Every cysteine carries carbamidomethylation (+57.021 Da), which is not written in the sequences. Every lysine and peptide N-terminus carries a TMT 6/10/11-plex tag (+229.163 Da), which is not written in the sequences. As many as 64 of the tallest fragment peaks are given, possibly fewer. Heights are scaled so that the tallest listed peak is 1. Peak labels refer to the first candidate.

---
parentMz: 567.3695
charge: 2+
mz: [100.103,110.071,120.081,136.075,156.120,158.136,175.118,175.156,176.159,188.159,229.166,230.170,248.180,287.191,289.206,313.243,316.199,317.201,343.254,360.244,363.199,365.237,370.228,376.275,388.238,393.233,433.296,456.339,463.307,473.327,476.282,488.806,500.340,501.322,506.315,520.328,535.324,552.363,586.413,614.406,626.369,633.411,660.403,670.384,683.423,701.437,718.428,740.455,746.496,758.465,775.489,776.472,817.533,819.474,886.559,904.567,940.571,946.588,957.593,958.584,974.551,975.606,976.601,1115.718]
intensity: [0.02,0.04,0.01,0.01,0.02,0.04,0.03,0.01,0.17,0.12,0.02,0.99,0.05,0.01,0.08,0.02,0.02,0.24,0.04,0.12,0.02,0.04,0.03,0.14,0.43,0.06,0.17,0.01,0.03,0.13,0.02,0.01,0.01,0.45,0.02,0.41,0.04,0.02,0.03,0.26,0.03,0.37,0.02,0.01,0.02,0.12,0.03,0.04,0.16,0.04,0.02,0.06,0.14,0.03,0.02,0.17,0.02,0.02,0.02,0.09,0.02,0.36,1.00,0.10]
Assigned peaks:
230.170,whole tag
289.206,a1
317.201,b1
360.244,a2
365.237,y5-NH3^2+
370.228,b2-H2O
376.275,y1
388.238,b2
433.296,y2
473.327,a3
501.322,b3
520.328,y3
586.413,a4
614.406,b4
633.411,y4
683.423,b5-H2O
701.437,b5
740.455,b6-H2O
746.496,y5
758.465,b6
817.533,y6
Assignment: SAILSGK
Confidence in the match: 0.99
Modifications: only the fixed ones | Molecular formula: C45[13C]8H94N10[15N]2O14 | Monoisotopic mass: 1132.7222 Da | Intensity explained: 60% | Neutral mass: 1132.724 Da | Order not shown by the fragments: none

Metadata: The origin of the sample is Nematostella vectensis. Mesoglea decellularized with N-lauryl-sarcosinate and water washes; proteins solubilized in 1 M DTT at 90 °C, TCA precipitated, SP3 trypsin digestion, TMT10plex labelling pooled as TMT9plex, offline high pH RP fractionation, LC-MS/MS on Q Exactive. Conditions of this sample: material: decellularized mesoglea (extracellular matrix). Proteins were digested with trypsin. Spectra from Q Exactive.